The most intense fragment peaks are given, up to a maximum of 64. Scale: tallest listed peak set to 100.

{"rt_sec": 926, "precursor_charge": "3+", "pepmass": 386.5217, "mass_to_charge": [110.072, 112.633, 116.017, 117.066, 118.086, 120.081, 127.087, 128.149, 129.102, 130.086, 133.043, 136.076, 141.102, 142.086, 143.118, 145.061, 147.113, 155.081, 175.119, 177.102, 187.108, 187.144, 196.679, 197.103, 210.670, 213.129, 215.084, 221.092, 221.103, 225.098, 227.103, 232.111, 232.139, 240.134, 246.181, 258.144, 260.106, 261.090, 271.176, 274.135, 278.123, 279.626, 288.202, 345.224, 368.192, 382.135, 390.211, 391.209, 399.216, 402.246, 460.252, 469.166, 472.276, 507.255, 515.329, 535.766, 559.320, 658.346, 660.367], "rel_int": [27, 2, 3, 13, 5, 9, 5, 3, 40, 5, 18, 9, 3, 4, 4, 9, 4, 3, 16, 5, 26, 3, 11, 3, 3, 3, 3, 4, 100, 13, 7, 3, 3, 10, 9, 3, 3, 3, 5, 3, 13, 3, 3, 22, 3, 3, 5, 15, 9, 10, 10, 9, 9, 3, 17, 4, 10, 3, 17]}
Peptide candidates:
- SGSEHTVDGIR: confident
Error: -3.4 ppm
Matched intensity: 27%
Source protein: Carbonic anhydrase 6 (CA6, P23280)
Precursor neutral mass: 1156.543 Da
Order not shown by the fragments: S3-E4
Ion assignments: 110.072 = imm H; 117.066 = a2; 145.061 = b2; 175.119 = y1; 271.176 = y2-NH3; 288.202 = y2; 345.224 = y3; 390.211 = y7-H2O++; 399.216 = y7++; 460.252 = y4; 507.255 = y9++; 535.766 = y10++; 559.320 = y5; 660.367 = y6

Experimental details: The material is from Homo sapiens. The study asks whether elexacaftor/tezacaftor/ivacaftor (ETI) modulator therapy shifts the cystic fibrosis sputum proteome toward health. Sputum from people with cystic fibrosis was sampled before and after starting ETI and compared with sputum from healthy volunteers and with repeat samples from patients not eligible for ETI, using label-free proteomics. Sample details: material: sputum. Digestion protease: trypsin. Acquisition was done on Q Exactive HF.